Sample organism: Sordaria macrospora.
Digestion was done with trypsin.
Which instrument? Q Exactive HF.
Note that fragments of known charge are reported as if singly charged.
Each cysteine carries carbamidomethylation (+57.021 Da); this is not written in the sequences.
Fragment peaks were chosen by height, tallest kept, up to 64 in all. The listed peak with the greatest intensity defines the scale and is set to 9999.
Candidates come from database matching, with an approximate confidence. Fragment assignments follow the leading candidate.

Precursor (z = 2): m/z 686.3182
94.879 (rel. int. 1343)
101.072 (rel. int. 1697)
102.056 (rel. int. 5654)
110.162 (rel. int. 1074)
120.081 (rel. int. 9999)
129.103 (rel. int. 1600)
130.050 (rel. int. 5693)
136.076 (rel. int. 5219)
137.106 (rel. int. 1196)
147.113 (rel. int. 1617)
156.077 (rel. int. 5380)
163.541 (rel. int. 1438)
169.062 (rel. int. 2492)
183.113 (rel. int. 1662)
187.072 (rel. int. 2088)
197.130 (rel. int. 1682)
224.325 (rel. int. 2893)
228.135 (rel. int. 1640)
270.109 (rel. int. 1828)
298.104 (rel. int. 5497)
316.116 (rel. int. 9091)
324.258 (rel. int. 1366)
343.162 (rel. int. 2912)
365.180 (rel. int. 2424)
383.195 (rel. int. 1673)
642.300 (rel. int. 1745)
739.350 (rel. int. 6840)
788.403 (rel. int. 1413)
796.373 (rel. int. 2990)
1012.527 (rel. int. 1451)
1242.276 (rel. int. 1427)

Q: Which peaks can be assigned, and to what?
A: y1 +H (156.077); y6 (642.300); y7 +P (739.350); y8 +G (796.373); b2 +EG (187.072); b3 +E (316.116); b2-H2O (169.062); b3-H2O (298.104); a1 (102.056); Q immonium (101.072); F immonium (120.081)

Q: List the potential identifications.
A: EGEIFGPGPGQFH, probability 99%

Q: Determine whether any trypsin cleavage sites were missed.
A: Zero missed sites.